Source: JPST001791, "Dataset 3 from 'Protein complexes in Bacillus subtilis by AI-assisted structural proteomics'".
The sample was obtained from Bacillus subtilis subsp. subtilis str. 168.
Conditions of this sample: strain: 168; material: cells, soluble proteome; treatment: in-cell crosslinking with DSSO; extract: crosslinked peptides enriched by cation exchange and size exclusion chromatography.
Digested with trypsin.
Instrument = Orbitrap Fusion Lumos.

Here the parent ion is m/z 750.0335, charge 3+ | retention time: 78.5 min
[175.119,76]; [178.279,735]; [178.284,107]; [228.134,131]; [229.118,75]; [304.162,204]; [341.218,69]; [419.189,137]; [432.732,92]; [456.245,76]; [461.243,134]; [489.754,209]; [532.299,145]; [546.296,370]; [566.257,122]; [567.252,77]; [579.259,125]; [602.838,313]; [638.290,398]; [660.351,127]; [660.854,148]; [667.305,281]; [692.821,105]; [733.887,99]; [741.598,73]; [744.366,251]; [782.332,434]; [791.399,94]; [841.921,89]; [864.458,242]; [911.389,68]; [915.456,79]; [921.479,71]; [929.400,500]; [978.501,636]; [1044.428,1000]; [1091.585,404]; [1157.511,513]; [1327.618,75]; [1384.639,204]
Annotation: 175.119 y1 | 304.162 y2 | 419.189 y3 | 566.257 y4 | 667.305 y5 | 782.332 y6 | 929.400 y7 | 1044.428 y8 | 1157.511 y9 | 579.259 y9^2+ | 1327.618 y11 | 1384.639 y12 | 692.821 y12^2+ | 567.252 b6 | 638.290 b7 | 864.458 b9 | 432.732 b9^2+ | 921.479 b10 | 461.243 b10^2+ | 978.501 b11 | 489.754 b11^2+ | 1091.585 b12 | 546.296 b12^2+ | 602.838 b13^2+ | 660.351 b14^2+ | 733.887 b15^2+ | 791.399 b16^2+ | 841.921 b17^2+ | 915.456 b18^2+ | 911.389 y7-H2O | 744.366 precursor-NH3^3+ | 228.134 internal-IGG | 229.118 internal-LD | 341.218 internal-IIGG | 660.854 b14^2+ isotope
Peptide call: GHGTDVAIIGGLLDFDTFDER
Confidence: confident, 99%
Other contenders: none
Modified residues: none | Chemical formula: C99H150N26O34 | Monoisotopic mass: 2247.0808 Da | Cleavages seen: 14 of 20 | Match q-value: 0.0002